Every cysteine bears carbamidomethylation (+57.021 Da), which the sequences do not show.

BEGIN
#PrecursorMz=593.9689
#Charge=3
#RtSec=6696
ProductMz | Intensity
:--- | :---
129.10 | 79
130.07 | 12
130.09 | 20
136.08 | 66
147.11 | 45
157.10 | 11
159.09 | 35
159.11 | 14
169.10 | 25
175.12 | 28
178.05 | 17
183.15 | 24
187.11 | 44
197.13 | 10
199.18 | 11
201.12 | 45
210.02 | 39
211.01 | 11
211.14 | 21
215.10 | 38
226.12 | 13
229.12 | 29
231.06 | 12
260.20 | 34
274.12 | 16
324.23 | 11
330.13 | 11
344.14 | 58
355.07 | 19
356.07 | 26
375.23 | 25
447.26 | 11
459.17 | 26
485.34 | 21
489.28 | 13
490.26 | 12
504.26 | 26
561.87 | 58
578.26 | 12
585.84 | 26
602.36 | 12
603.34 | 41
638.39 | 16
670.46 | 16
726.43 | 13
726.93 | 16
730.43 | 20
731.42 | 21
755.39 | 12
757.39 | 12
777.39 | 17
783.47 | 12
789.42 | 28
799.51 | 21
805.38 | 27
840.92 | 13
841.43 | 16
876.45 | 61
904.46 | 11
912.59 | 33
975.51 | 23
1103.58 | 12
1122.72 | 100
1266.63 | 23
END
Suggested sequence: VGDNKYQVSWVEDIK
Confidence in the match: near certain, 99%
PTMs: none
Molecular formula: C80H122N20O26
Theoretical neutral mass: 1778.8839 Da
Precursor mass error: +0.5 ppm
Bond coverage: 12 of 14
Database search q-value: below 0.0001
From protein: Translocon-associated protein subunit delta (Tapdelta, Q7KLX3)
Residues: 74-88
Stretches of unproven order: D3-K5
Fragment ions:
ion	m/z
y_1	147.11
y_2	260.20
y_3	375.23
y_4	504.26
y_5	603.34
y_6	789.42
y_7	876.45
y_8	975.51
y_9	1103.58
y_10	1266.63
y_14++	840.92
b_2	157.10
b_7	805.38
b_8	904.46
y_1-NH3	130.09
a_2	129.10
a_7	777.39
internal VED	344.14
Imm-Y	136.08
Imm-W	159.09
y_14++ isotope	841.43
Probably co-isolated: VDIDDVPILEGKPIKK (3+), giving b_2 215.10, y_4 485.34, y_6 670.46, y_7 799.51, y_8 912.59, y_10 1122.72

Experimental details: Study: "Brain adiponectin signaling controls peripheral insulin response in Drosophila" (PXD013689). Organism(s): Drosophila melanogaster. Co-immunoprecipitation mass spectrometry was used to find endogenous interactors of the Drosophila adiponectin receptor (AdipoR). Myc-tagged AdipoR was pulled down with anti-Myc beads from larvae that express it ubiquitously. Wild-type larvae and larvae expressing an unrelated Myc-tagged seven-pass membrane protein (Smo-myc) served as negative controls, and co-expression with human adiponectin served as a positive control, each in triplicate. Sample details: material: whole larvae lysate; extract: anti-Myc immunoprecipitation. Digestion enzyme: trypsin. The instrument was Q Exactive.